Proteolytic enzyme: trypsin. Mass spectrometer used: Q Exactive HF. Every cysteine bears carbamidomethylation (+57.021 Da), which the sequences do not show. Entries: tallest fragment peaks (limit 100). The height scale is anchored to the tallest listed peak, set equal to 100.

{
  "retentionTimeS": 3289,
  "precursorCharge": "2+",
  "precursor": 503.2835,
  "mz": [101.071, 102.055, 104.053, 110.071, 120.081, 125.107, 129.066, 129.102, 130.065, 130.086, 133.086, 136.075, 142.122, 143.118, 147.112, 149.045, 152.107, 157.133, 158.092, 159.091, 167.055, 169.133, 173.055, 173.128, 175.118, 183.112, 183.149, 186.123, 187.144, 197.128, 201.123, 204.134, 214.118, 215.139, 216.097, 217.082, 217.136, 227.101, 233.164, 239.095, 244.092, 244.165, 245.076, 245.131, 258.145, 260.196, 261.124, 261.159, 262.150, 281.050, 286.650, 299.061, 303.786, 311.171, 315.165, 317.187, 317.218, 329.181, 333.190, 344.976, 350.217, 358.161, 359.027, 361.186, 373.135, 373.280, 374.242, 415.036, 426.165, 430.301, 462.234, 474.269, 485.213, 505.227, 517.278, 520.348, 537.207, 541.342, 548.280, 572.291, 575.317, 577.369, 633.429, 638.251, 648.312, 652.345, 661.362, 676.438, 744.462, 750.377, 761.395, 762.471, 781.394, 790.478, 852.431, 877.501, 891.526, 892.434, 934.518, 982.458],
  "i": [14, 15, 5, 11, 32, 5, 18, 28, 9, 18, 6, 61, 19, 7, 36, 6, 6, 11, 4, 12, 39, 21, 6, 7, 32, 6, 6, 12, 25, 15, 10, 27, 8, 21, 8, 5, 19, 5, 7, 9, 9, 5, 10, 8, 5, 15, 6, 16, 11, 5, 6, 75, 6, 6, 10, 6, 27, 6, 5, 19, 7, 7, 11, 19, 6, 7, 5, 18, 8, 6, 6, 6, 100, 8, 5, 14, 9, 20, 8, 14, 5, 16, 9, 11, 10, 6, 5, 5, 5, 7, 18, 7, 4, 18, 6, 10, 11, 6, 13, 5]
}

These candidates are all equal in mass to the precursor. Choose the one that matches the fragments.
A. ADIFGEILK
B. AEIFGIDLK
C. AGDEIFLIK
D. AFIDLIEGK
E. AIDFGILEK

Answer: C, AGDEIFLIK. For the b and y ions, the match counts are 4 for A, 3 for B, 12 for C, 3 for D and 2 for E.

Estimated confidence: confident
Peak assignments:
a2	101.071
E immonium	102.055
F immonium	120.081
b2	129.066
y1-18	129.102
y1-17	130.086
y1	147.112
a3	216.097
b3	244.092
y2	260.196
y5^2+	317.218
b4	373.135
y3	373.280
y4	520.348
y5	633.429
y6-18	744.462
y6	762.471
y7	877.501
y8	934.518
Probable co-eluting peptide: LTNVFIIGK (2+), giving y2 204.134, b2 215.139, b3 329.181, y4 430.301, b5 575.317, y5 577.369, y6 676.438, y7 790.478, y8 891.526